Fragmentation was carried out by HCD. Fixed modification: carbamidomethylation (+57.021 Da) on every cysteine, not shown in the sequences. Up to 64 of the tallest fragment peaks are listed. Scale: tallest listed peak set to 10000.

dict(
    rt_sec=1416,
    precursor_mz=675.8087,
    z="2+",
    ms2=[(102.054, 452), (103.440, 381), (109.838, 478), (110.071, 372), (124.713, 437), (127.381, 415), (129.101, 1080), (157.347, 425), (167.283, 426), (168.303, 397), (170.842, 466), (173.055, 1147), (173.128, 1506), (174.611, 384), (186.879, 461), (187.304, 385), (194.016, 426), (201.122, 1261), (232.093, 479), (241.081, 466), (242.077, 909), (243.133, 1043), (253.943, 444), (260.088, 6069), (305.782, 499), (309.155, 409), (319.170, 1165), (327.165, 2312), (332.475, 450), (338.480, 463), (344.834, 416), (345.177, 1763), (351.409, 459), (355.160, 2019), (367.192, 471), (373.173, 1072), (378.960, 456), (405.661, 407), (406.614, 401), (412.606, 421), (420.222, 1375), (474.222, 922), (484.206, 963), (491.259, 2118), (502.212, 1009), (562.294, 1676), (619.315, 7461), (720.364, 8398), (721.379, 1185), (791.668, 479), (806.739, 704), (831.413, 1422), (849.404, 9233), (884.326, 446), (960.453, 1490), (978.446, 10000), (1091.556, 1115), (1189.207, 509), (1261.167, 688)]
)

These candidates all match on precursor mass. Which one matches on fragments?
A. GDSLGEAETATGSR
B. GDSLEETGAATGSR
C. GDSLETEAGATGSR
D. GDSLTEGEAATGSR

GDSLEETGAATGSR, listed as B. Matched b and y fragment ions: 7 for A, 12 for B, 10 for C and 9 for D.

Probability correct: 99%
Fragment ions:
102.054 imm E
173.055 b2
173.128 internal SL-CO
201.122 internal SL
232.093 a3
242.077 b3-H2O
243.133 internal LE
260.088 b3
319.170 y3
345.177 a4
355.160 b4-H2O
373.173 b4
420.222 y4
474.222 y5-NH3
484.206 b5-H2O
491.259 y5
502.212 b5
562.294 y6
619.315 y7
720.364 y8
849.404 y9
960.453 y10-H2O
978.446 y10